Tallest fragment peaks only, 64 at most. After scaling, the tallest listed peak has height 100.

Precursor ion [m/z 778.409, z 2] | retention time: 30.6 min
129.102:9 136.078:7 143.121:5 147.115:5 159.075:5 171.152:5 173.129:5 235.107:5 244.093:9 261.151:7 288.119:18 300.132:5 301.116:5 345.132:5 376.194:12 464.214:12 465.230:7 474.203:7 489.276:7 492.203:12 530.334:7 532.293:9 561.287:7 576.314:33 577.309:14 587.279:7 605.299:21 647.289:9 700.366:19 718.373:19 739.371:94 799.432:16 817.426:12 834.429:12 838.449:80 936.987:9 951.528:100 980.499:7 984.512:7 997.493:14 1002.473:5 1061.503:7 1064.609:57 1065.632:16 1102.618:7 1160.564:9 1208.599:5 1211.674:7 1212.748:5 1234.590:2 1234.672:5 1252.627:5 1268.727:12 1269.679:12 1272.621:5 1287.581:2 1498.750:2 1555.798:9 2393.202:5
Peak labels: 376.194: y3 +NSR, 489.276: y4 +I, 576.314: y5 +S, 739.371: y6 +Y, 838.449: y7 +V, 951.528: y8 +L, 1064.609: y9 +L, 1211.674: y10 +F, 159.075: b2 +TG, 288.119: b3 +E, 492.203: b5 +GF, 605.299: b6 +L, 718.373: b7 +L, 980.499: b9 +VY, 474.203: b5-18, 587.279: b6-18, 700.366: b7-18, 799.432: b8-18, 464.214: a5, 244.093: int GEG, 136.078: imm(Y)
Likeliest peptide: TGEGFLLVYSINSR, very high
PTMs: none; Theoretical neutral mass: 1554.8042 Da; Intensity explained: 67%; Bonds covered: 10 of 13; Order not shown by the fragments: T1-G2, N12-R14

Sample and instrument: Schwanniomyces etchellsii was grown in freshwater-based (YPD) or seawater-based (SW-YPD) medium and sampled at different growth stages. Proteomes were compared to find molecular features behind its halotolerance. Sample conditions: organism: Schwanniomyces etchellsii; strain: CECT 11406; material: yeast cells. enzyme=trypsin. MS used: TripleTOF 6600+.